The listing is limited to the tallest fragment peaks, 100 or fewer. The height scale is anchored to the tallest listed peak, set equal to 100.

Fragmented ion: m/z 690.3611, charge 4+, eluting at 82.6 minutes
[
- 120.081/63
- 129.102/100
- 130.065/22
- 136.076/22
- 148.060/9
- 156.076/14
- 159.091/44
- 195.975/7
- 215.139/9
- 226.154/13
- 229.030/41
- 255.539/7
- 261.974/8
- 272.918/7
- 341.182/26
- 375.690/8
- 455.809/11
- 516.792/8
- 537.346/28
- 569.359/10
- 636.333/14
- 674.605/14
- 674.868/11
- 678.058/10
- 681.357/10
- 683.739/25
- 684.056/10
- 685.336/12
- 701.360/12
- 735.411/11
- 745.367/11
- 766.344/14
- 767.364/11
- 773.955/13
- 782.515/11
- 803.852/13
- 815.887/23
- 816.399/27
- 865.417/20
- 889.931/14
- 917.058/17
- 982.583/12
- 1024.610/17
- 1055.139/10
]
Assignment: KRGILTLKYPIEHGIITNWDDM[+15.9949]E (90%)
Mods: oxidation on M22 | Precursor mass error: -0.3 ppm | Bond coverage: 6 of 22 | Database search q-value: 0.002 | Measured neutral mass: 2757.415 Da
Annotation:
136.076,Imm-Y
148.060,y1
159.091,Imm-W
455.809,b8++
537.346,b9++
782.515,b7
917.058,b16++
1024.610,b18++

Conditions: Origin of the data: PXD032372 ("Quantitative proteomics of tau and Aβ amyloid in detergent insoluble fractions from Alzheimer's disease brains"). In terms of species, the sample is from Homo sapiens. Experimental condition: material: frontal cortex; clinical group: Alzheimer's disease. Digestion enzyme: Lys-N. Spectra were acquired by HCD fragmentation; the instrument was Orbitrap Eclipse.